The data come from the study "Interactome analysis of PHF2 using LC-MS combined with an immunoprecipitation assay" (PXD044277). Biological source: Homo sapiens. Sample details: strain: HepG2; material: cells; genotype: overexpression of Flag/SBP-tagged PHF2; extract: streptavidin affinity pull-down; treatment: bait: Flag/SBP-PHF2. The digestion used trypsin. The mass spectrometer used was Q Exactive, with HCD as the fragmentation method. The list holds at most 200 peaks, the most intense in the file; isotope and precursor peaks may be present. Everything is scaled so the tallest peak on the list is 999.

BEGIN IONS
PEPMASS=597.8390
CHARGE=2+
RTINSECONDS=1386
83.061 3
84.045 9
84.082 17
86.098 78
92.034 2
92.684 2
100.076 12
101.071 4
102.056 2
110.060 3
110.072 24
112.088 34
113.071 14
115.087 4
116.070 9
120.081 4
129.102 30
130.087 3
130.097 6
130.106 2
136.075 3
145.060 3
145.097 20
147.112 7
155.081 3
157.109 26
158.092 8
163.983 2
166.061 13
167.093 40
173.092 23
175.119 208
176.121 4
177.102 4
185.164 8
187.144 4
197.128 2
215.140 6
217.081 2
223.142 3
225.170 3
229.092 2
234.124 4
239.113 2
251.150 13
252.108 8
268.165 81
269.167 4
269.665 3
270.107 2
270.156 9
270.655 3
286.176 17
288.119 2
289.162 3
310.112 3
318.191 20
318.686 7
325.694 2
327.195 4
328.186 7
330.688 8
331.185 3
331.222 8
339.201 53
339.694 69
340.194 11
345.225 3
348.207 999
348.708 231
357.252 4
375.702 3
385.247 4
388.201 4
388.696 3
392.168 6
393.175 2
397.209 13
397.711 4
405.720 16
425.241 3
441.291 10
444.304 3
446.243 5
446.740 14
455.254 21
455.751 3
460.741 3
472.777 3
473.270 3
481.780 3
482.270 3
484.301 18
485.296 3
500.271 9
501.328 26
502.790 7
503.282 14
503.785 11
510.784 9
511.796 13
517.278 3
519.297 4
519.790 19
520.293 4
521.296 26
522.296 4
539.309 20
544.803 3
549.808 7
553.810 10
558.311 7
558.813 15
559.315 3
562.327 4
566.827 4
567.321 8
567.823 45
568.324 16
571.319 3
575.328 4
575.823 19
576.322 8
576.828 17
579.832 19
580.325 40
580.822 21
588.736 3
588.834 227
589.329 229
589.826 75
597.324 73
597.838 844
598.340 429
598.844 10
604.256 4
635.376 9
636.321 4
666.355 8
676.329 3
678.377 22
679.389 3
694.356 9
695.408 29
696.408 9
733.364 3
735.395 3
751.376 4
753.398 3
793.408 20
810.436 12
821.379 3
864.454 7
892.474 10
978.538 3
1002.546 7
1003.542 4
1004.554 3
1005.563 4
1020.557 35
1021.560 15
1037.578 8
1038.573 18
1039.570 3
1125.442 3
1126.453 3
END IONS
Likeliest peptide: ATLVDH[Carbamidomethyl]GIRR (prob. 0.75)
Annotation: imm(L/I) at 86.098, imm(H) at 110.072, imm(R-NH3) at 112.088, a2 at 145.097, b2-H2O at 155.081, y1-H2O at 157.109, y1-NH3 at 158.092, b2 at 173.092, y1 at 175.119, y1 isotope at 176.121, int TL-CO at 187.144, int TL-H2O at 197.128, int TL at 215.140, int H[Carbamidomethyl]G at 252.108, b3-H2O at 268.165, b3-H2O isotope at 269.167, b3 at 286.176, int DH[Carbamidomethyl] at 310.112, int LVD at 328.186, y2 at 331.222, y5-NH3^2+ at 339.694, y5-NH3^2+ isotope at 340.194, y5^2+ at 348.207, y5^2+ isotope at 348.708, a4 at 357.252, b4 at 385.247, y6-NH3^2+ at 397.209, y6-NH3^2+ isotope at 397.711, y6^2+ at 405.720, y3 at 444.304, y7-NH3^2+ at 446.740, y7^2+ at 455.254, y7^2+ isotope at 455.751, y4-NH3 at 484.301, b5 at 500.271, y4 at 501.328, y8-H2O^2+ at 502.790, y8-NH3^2+ at 503.282, y8-NH3^2+ isotope at 503.785, b9^2+ at 510.784, y8^2+ at 511.796, int H[Carbamidomethyl]GIR at 521.296, int H[Carbamidomethyl]GIR isotope at 522.296, y9-NH3^2+ at 553.810, precursor-H2O^2+ at 588.834, precursor-NH3^2+ at 589.329, precursor-NH3^2+ isotope at 589.826, precursor^2+ at 597.838, precursor^2+ isotope at 598.340, precursor^2+ 2nd isotope at 598.844, a6 at 666.355, y5-NH3 at 678.377, b6 at 694.356, y5 at 695.408, y5 isotope at 696.408, b7-H2O at 733.364, b7 at 751.376, y6-NH3 at 793.408, y6 at 810.436, b8 at 864.454, y7-NH3 at 892.474, b9-H2O at 1002.546, b9-H2O isotope at 1003.542, b9-H2O 2nd isotope at 1004.554, y8-NH3 at 1005.563, b9 at 1020.557, b9 isotope at 1021.560